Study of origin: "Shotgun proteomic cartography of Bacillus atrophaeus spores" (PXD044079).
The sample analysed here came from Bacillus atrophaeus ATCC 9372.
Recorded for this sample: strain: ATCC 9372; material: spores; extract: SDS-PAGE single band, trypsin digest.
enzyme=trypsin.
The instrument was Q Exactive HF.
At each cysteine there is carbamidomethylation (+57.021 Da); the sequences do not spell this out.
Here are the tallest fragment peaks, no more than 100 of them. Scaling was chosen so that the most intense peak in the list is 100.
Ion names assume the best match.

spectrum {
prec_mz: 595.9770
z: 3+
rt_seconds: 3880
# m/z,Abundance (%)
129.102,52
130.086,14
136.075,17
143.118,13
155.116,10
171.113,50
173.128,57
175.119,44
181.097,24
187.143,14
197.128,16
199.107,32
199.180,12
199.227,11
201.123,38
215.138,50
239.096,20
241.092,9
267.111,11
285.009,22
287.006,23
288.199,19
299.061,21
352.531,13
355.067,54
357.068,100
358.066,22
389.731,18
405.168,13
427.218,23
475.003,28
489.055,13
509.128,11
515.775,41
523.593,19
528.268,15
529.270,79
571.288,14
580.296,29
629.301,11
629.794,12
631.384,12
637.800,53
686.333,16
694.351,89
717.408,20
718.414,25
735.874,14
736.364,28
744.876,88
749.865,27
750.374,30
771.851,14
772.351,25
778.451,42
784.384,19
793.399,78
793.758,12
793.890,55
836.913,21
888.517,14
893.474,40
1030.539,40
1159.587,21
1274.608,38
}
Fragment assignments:
- internal PT-CO, 171.113
- a2, 173.128
- y1, 175.119
- internal PT-H2O, 181.097
- internal TI-CO, 187.143
- internal TI-H2O, 197.128
- internal PT, 199.107
- b2, 201.123
- internal TI, 215.138
- y2, 288.199
- y6++, 389.731
- internal PTID, 427.218
- y8++, 515.775
- y13+++, 529.270
- y9-H2O++, 571.288
- y9++, 580.296
- y10-NH3++, 629.301
- y5, 631.384
- y10++, 637.800
- y11++, 694.351
- y12-H2O++, 735.874
- y12-NH3++, 736.364
- y12++, 744.876
- b13++, 749.865
- b13++ iso1, 750.374
- y6, 778.451
- y13-H2O++, 784.384
- y13++, 793.399
- y14++, 836.913
- y7, 893.474
- y8, 1030.539
- y9, 1159.587
- y10, 1274.608
Candidates:
#1 LSPTIDEHDFNTKLR | 0.99
Mods: none; Elemental formula: C78H124N22O26; Explained intensity: 63%; Protein: Translation initiation factor IF-3 (infC, A0ABN3ZDV7); Location: 85-99; Residues whose order the peaks leave open: N11-K13